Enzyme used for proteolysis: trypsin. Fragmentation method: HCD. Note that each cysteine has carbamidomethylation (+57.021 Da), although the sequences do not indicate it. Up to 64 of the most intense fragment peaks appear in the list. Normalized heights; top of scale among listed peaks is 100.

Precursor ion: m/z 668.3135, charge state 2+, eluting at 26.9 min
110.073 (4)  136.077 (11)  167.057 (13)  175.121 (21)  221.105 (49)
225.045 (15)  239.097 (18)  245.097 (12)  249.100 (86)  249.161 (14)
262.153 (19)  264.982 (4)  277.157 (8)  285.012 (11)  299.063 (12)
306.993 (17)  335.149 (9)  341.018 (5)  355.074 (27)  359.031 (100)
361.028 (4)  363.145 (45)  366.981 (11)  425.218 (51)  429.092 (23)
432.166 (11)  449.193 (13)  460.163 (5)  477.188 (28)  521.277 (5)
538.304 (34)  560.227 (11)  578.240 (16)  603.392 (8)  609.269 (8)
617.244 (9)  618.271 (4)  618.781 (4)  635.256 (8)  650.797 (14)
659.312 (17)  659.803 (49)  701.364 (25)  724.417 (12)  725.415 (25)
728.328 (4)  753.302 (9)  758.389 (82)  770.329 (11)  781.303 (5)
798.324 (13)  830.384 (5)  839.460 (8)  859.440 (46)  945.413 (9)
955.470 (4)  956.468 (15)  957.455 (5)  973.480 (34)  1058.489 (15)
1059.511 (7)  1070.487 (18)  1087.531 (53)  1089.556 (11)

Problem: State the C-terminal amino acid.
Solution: R, that is, arginine.

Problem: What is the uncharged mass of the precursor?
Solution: Evaluating 2 × (m/z − 1.00728) gives 1334.612 Da.

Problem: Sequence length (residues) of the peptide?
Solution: 11 residues in total.

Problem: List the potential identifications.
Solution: (pyro)-QHNNTGYIYSR (99%)

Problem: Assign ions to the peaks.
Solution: 249.100 -> b2 | 758.389 -> y6 | 1087.531 -> y9 | 425.218 -> y3 | 659.803 -> precursor-NH3++ | 221.105 -> a2 | 859.440 -> y7 | 363.145 -> b3 | 538.304 -> y4 | 973.480 -> y8 | 477.188 -> b4 | 701.364 -> y5 | 175.121 -> y1 | 262.153 -> y2 | 659.312 -> precursor-H2O++ | 578.240 -> b5 | 249.161 -> internal-YI-CO | 449.193 -> a4 | 798.324 -> b7 | 560.227 -> b5-H2O | 770.329 -> a7 | 136.077 -> imm Y | 617.244 -> b6-H2O | 335.149 -> a3 | 635.256 -> b6 | 277.157 -> internal-YI | 521.277 -> y4-NH3 | 460.163 -> b4-NH3 | 781.303 -> b7-NH3 | 955.470 -> y8-H2O | 110.073 -> imm H